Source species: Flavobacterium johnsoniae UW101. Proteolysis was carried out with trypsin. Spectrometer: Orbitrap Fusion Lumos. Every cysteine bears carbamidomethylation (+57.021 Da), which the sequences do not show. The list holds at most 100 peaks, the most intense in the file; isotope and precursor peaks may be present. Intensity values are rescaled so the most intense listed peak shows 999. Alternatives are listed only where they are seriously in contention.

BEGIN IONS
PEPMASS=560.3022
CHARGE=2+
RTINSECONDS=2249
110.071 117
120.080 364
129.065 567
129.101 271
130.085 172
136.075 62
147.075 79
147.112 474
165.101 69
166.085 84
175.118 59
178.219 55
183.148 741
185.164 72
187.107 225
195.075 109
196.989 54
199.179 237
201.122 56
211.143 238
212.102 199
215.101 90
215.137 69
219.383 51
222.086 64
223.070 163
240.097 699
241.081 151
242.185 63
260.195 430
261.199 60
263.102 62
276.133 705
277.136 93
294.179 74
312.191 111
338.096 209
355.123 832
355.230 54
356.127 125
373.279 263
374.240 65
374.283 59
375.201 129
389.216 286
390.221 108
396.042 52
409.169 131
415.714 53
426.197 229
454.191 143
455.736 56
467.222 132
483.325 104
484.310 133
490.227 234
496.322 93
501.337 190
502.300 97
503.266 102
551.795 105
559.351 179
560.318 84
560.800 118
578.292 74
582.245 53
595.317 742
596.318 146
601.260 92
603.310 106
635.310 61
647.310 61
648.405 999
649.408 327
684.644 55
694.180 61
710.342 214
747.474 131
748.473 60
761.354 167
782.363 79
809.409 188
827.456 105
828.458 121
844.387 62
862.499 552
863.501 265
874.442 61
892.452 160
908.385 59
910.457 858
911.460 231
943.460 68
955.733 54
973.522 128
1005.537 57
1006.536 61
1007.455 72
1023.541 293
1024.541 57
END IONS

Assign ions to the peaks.
648.405 [y5], 355.123 [b3-H2O], 240.097 [b2-H2O], 862.499 [y7], 147.112 [y1], 260.195 [y2], 120.080 [F immonium], 649.408 [y5 isotope], 389.216 [int. FQI], 129.101 [y1-H2O], 863.501 [y7 isotope], 373.279 [y3], 490.227 [int. QDVF], 501.337 [y4], 130.085 [y1-NH3], 241.081 [b2-NH3], 454.191 [b4-H2O], 484.310 [y4-NH3], 747.474 [y6], 375.201 [int. VFQ], 973.522 [y8-NH3], 356.127 [b3-H2O isotope], 390.221 [int. FQI isotope], 551.795 [precursor-NH3++], 483.325 [y4-H2O], 502.300 [int. FQIL], 601.260 [b5-H2O], 374.240 [y6++], 242.185 [y2-H2O], 748.473 [y6 isotope], 261.199 [y2 isotope], 374.283 [y3 isotope], 355.230 [int. QIL]

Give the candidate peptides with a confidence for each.
EQDVFQILK
Estimated probability: 99%
Could also be: nothing close

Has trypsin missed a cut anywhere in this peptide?
Zero.

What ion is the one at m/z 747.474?
The ion at m/z 747.474 is y6, corresponding to the last 6 residues (VFQILK), charge 1+.

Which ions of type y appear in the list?
y1, y2, y3, y4, y5, y6 and y7.

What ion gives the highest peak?
m/z 648.405 represents y5, namely the last 5 residues (FQILK), charge 1+.